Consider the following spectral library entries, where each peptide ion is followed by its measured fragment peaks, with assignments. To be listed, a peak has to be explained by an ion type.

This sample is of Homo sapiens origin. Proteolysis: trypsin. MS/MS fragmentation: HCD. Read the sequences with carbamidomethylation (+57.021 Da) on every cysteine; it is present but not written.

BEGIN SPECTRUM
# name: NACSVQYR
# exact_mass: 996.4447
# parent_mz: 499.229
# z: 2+
| ProductMz | norm. int. | annotation |
| ----- | ----- | ----- |
| 72.081 | 7 | imm(V) |
| 84.045 | 5 | imm(Q-NH3) |
| 87.056 | 16 | a1 |
| 112.086 | 4 | imm(R-NH3) |
| 133.043 | 33 | imm(C(cam)) |
| 136.076 | 7 | imm(Y) |
| 158.092 | 85 | a2 |
| 169.061 | 5 | b2-NH3 |
| 175.119 | 40 | y1 |
| 186.087 | 28 | b2 |
| 228.134 | 3 | int(VQ) |
| 232.077 | 6 | int(AC) |
| 338.183 | 16 | y2 |
| 346.119 | 12 | b3 |
| 406.691 | 4 | y6++ |
| 449.213 | 5 | y3-NH3 |
| 466.241 | 34 | y3 |
| 565.311 | 20 | y4 |
| 652.341 | 92 | y5 |
| 812.371 | 100 | y6 |
| 883.407 | 7 | y7 |
END SPECTRUM
P(correct): 99%

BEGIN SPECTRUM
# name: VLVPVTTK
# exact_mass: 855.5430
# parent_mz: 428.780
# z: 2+
| ProductMz | norm. int. | annotation |
| ----- | ----- | ----- |
| 129.103 | 6 | y1-H2O |
| 130.087 | 4 | y1-NH3 |
| 147.113 | 8 | y1 |
| 169.134 | 11 | int(VP-CO) |
| 185.093 | 2 | int(TT-H2O) |
| 185.166 | 100 | a2 |
| 197.129 | 15 | int(VP) |
| 201.125 | 1 | int(VT) |
| 203.104 | 2 | int(TT) |
| 213.161 | 87 | b2 |
| 230.151 | 3 | y2-H2O |
| 248.161 | 11 | y2 |
| 273.169 | 9 | y5++ |
| 280.167 | 7 | int(PVT-H2O) |
| 296.198 | 3 | int(VPV) |
| 298.177 | 13 | int(PVT) |
| 312.230 | 2 | b3 |
| 322.704 | 2 | y6++ |
| 331.198 | 3 | y3-H2O |
| 349.210 | 38 | y3 |
| 397.245 | 4 | int(VPVT) |
| 399.225 | 7 | int(PVTT) |
| 448.278 | 7 | y4 |
| 527.321 | 11 | y5-H2O |
| 545.332 | 95 | y5 |
| 626.390 | 8 | y6-H2O |
| 644.400 | 53 | y6 |
| 757.485 | 8 | y7 |
END SPECTRUM
P(correct): 99%

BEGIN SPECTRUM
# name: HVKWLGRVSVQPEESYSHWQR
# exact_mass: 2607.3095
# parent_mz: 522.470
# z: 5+
| ProductMz | norm. int. | annotation |
| ----- | ----- | ----- |
| 110.072 | 28 | imm(H) |
| 136.076 | 13 | imm(Y) |
| 175.119 | 10 | y1 |
| 199.109 | 27 | int(PE-CO) |
| 209.141 | 32 | a2 |
| 227.103 | 26 | int(PE) |
| 237.136 | 47 | b2 |
| 303.179 | 16 | y2 |
| 313.662 | 14 | y4++ |
| 355.209 | 4 | b9+++ |
| 356.146 | 13 | int(PEE) |
| 357.178 | 15 | y5++ |
| 365.231 | 6 | b3 |
| 388.234 | 13 | b10+++ |
| 430.923 | 25 | b11+++ |
| 438.714 | 5 | y6++ |
| 440.201 | 47 | y10+++ |
| 482.230 | 22 | y7++ |
| 489.254 | 42 | y3 |
| 519.069 | 19 | prec-NH3^5 |
| 519.270 | 24 | prec-NH3^5 iso1 |
| 532.314 | 50 | b9++ |
| 537.743 | 29 | y8-H2O++ |
| 546.748 | 42 | y8++ |
| 572.843 | 30 | b10-H2O++ |
| 581.849 | 84 | b10++ |
| 611.268 | 13 | y9++ |
| 626.321 | 19 | y4 |
| 637.371 | 10 | b11-NH3++ |
| 645.881 | 50 | b11++ |
| 650.786 | 10 | y10-H2O++ |
| 659.797 | 100 | y10++ |
| 713.350 | 34 | y5 |
| 876.414 | 6 | y6 |
| 963.453 | 16 | y7 |
| 1092.484 | 18 | y8 |
| 1221.534 | 6 | y9 |
END SPECTRUM
P(correct): 90%